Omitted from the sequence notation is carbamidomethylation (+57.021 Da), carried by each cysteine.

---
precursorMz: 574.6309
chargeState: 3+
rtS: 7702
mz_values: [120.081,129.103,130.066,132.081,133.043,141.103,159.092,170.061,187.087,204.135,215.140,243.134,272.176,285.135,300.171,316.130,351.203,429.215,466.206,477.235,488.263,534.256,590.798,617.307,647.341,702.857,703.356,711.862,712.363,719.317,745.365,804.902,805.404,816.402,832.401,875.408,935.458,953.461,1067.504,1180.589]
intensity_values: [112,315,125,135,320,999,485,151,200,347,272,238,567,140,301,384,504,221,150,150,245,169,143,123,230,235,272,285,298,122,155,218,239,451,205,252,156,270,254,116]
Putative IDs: {"IWELLNHAQEHFGK": "near certain, 99%"}
Calculated monoisotopic mass: 1720.8685 Da | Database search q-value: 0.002 | Source protein: Serotransferrin (TF, Q29443) | Neutral mass: 1720.871 Da | Residues the ladder does not order: G13-K14
Peak labels:
ion	m/z
F immonium	120.081
y1-H2O	129.103
W immonium	159.092
y2	204.135
internal EL-CO	215.140
internal EL	243.134
a2	272.176
internal HF	285.135
b2	300.171
internal WE	316.130
y3	351.203
b3	429.215
internal HAQE	466.206
y8++	477.235
y4	488.263
y9++	534.256
y10++	590.798
y5	617.307
y11++	647.341
y12-H2O++	702.857
y12-H2O++ iso1	703.356
y12++	711.862
y12++ iso1	712.363
y6	745.365
y13++	804.902
y13++ iso1	805.404
y7	816.402
y8-H2O	935.458
y8	953.461
y9	1067.504
y10	1180.589

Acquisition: The material is from Homo sapiens. Recorded for this sample: material: nucleus pulposus; clinical group: adolescent idiopathic scoliosis (young, non-degenerated); treatment: ex vivo explant culture with heavy arginine and lysine in hypoxia (1% oxygen); time: 7 days; medium: arginine- and lysine-free alpha-MEM with 10% dialysed FBS, Arg6 and Lys4. The peptides come from proteins digested with trypsin. These are HCD spectra acquired on Orbitrap Fusion Lumos.